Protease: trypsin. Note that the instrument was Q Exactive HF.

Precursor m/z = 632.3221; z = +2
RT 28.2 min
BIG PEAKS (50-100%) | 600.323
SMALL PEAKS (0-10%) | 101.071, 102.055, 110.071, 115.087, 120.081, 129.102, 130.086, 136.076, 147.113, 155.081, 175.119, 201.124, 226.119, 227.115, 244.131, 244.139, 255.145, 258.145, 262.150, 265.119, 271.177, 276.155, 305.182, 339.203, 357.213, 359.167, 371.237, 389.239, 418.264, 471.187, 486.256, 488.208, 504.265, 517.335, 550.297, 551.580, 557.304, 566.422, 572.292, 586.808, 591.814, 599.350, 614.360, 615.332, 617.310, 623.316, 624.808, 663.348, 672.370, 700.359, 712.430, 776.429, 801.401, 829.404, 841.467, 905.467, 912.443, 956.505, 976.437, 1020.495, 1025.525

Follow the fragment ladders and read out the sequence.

At charge 2+, a precursor m/z of 632.3221 gives a neutral mass of 1262.630 Da.

Series: y; read from: C-terminus; start: water plus a proton (19.018):
y1 175.119: +156.101 = R
y(n) 663.348: +488.229 = a gap that this step does not resolve
y(n) 776.429: +113.081 = L/I
y(n) 905.467: +129.038 = E
y(n) 1020.495: +115.028 = D
Last y -> MH+ (whole peptide): 243.14 = a gap (could be R + S, in either order)

b ladder (N-terminus first), start = proton (1.007):
b2 244.139: +243.132 = a gap (could be D + K, or R + S, in either order)
b3 359.167: +115.028 = D
b4 488.208: +129.041 = E
b6 700.359: +212.151 = a gap (could be L/I + V, in either order)
b7 829.404: +129.045 = E
b8 976.437: +147.033 = M(+15.99)
How far from the last b ion to MH+ minus water? 269.19 = a gap (could be L/I + R, in either order)

Joining the ladders at b 700.359 and y 663.348: 99.06 = V
Joining the ladders at b 976.437 and y 175.119: 113.09 = L/I

Combined: [243.132 Da]DELVEM(+15.99)LR. These steps give only the mass of each gap. L stands for leucine or isoleucine, which have the same mass.

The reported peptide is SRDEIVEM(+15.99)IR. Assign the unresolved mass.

243.132 = SR (calculated 243.133)
Calculated mass 1262.629 Da; observed 1262.630 Da.

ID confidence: very strong, 99%
Ion assignments: {"imm(E)": 102.055, "y1": 175.119, "b2-NH3": 227.115, "b2": 244.139, "y2-NH3": 271.177, "b3": 359.167, "y3-CH4SO": 371.237, "b4-NH3": 471.187, "b4": 488.208, "y5-CH4SO": 599.350, "parent-CH4SO++": 600.323, "parent-H2O++": 623.316, "y5": 663.348, "a6": 672.370, "b6": 700.359, "y6-CH4SO": 712.430, "y6": 776.429, "b7": 829.404, "y7": 905.467, "b8-CH4SO": 912.443, "y8-CH4SO": 956.505, "b8": 976.437, "y8": 1020.495, "b9-CH4SO": 1025.525}